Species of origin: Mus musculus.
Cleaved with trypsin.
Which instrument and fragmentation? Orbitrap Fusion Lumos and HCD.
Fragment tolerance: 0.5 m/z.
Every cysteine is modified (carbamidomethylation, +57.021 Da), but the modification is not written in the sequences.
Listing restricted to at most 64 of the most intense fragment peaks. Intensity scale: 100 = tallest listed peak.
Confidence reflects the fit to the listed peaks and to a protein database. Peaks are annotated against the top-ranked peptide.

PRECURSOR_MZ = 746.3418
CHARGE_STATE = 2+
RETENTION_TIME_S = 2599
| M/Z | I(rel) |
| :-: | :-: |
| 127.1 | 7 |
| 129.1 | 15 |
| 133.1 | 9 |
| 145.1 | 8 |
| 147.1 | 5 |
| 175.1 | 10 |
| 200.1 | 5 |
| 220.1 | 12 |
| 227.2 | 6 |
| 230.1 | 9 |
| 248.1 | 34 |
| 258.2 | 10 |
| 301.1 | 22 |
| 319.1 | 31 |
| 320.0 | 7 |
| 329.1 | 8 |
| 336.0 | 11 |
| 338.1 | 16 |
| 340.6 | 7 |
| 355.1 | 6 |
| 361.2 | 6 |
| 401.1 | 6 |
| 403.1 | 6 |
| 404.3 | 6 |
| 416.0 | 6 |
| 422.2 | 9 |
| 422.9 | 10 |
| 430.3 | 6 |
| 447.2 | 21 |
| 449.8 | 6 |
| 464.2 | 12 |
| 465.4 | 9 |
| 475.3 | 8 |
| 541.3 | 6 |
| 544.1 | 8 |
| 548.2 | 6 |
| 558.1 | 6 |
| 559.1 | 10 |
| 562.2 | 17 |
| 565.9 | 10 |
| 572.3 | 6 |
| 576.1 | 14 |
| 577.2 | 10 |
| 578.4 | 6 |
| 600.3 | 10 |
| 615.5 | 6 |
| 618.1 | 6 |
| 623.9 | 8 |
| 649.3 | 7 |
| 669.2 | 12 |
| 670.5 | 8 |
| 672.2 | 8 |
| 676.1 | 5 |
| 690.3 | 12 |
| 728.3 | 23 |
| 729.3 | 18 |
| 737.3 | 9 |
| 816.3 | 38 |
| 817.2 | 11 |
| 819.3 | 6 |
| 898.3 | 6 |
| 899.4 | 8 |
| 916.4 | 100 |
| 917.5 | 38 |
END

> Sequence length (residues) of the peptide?
Its length is 13 residues.

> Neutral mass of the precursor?
1490.669 Da, found by subtracting 1.00728 from the m/z and multiplying the difference by 2.

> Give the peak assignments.
129.1 is y(1)-H2O | 133.1 is a(1) | 147.1 is y(1) | 220.1 is a(2) | 230.1 is y(2)-H2O or b(2)-H2O | 248.1 is y(2) | 301.1 is b(3)-H2O | 319.1 is b(3) | 361.2 is y(3) | 447.2 is b(4) | 475.3 is y(4) | 548.2 is a(5) | 558.1 is b(5)-H2O | 559.1 is b(5)-NH3 | 562.2 is y(5) | 576.1 is b(5) | 690.3 is y(6) | 737.3 is prec-H2O^2 | 819.3 is y(7) | 899.4 is y(8)-NH3 | 916.4 is y(8) | 917.5 is y(8) isotope

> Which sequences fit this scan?
CSAQEPEQSNITK
Confidence: 99%

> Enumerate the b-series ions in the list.
b3, b4 and b5.

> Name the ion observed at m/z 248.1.
The peak at m/z 248.1 is the ion y(2), which here means the last 2 residues (TK), charge 1+.